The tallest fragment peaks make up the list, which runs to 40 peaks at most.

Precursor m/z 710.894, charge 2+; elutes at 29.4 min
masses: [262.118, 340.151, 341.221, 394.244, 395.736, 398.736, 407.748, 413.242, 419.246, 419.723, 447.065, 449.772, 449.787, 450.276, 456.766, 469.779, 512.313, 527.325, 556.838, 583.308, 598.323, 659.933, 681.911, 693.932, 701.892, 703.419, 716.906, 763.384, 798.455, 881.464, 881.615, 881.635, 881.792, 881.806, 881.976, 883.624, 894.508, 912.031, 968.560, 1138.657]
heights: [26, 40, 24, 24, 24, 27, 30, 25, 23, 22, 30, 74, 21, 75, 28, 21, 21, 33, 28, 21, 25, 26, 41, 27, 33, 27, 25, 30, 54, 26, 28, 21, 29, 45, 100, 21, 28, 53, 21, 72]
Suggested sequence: AKVNNASLIGLGYT [0.90]
Mods: none; Chemical formula: C63H105N17O20; Calculated mass: 1419.7722 Da; Share of listed intensity explained: 22%; Cleavages seen: 6 of 13; Source protein: Non-selective voltage-gated ion channel VDAC3 (Vdac3, Q60931); Residues: 235-248; Organism: Mus musculus; Measured neutral mass: 1419.773 Da; Residues whose order the peaks leave open: A1-N5, S7-L8, I9-G10, Y13-T14
Annotation: y3 at 340.151; y9 at 894.508; b6 at 598.323; b8 at 798.455; b10 at 968.560; b12 at 1138.657; parent-H2O++ at 701.892; int IGLG at 341.221

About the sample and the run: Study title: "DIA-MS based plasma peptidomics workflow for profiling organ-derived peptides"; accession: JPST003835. The material is from Mus musculus. Recorded for this sample: material: muscle; extract: endogenous peptide extract. Which protease was used? None; the peptides were measured undigested. Instrument used: timsTOF HT.